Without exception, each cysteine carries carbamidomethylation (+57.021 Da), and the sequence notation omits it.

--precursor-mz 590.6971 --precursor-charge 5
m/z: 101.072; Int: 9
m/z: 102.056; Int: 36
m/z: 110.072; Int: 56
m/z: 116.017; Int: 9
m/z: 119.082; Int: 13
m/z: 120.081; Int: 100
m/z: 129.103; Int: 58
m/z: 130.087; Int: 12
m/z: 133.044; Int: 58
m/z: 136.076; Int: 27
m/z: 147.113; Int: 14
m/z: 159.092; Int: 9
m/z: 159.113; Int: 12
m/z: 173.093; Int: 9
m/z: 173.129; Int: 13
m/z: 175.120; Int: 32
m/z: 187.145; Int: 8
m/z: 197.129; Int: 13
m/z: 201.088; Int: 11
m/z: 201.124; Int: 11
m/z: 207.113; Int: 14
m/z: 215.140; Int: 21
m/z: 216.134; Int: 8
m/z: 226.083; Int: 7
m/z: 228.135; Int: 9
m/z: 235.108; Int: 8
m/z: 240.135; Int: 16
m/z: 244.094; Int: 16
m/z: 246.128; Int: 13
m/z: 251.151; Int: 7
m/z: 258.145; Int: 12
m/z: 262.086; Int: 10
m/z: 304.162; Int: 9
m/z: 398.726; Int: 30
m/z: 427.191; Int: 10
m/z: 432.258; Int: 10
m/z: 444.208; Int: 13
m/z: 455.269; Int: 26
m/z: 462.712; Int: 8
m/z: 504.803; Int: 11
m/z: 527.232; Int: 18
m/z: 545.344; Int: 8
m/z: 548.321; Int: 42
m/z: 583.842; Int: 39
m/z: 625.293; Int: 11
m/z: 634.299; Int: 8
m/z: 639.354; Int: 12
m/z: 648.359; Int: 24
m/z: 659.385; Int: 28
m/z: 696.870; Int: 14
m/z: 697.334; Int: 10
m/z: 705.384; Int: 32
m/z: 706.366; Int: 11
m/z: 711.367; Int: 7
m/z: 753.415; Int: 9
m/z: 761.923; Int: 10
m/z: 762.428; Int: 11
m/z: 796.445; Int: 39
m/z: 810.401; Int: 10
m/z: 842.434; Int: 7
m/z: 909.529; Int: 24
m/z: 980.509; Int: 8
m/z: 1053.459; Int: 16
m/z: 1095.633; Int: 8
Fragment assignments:
m/z 175.120: y_1+
m/z 304.162: y_2+
m/z 432.258: y_3+
m/z 545.344: y_4+
m/z 659.385: y_5+
m/z 796.445: y_6+
m/z 398.726: y_6++
m/z 909.529: y_7+
m/z 455.269: y_7++
m/z 504.803: y_8++
m/z 1095.633: y_9+
m/z 548.321: y_9++
m/z 583.842: y_10++
m/z 648.359: y_11++
m/z 705.384: y_12++
m/z 761.923: y_13++
m/z 235.108: b_2+
m/z 427.191: b_7++
m/z 462.712: b_8++
m/z 1053.459: b_9+
m/z 527.232: b_9++
m/z 634.299: b_11++
m/z 639.354: y_11-H2O++
m/z 696.870: y_12-NH3++
m/z 753.415: y_13-NH3++
m/z 625.293: b_11-H2O++
m/z 207.113: a_2+
m/z 173.093: int. AE-CO
m/z 187.145: int. LT-CO
m/z 197.129: int. LT-H2O
m/z 201.088: int. AE
m/z 215.140: int. LT
m/z 216.134: int. SK
m/z 226.083: int. NE-H2O
m/z 228.135: int. LN
m/z 240.135: int. KE-H2O
m/z 244.094: int. NE
m/z 251.151: int. LH
m/z 258.145: int. KE
m/z 262.086: int. TC
m/z 102.056: immonium E
m/z 110.072: immonium H
m/z 120.081: immonium F
m/z 133.044: immonium C(cam)
m/z 762.428: y_13++ M+1
Putative peptide: FSKVEDM[Oxidation]AELTCLNEASVLHNLKER
ID confidence: 0.99
Modified residues: oxidation on M7; Chemical formula: C125H205N35O43S2; Explained intensity: 77%; Bonds covered: 18 of 24; Source protein: Myosin-9 (MYH9, P35579); Position in protein: 80-104; Neutral mass: 2948.449 Da; Order not shown by the fragments: F1-S2, K3-M7, L10-T11

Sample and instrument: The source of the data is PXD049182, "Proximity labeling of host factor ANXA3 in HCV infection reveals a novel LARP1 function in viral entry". Experimental condition: organism: Homo sapiens; hepatitis C virus; strain: Huh7.5; material: cell lysate streptavidin pull-down; extract: biotinylated proteins, streptavidin enrichment, in-gel trypsin digest. Proteins were subjected to digestion with trypsin. For these measurements the instrument was Q Exactive and fragmentation was done by HCD.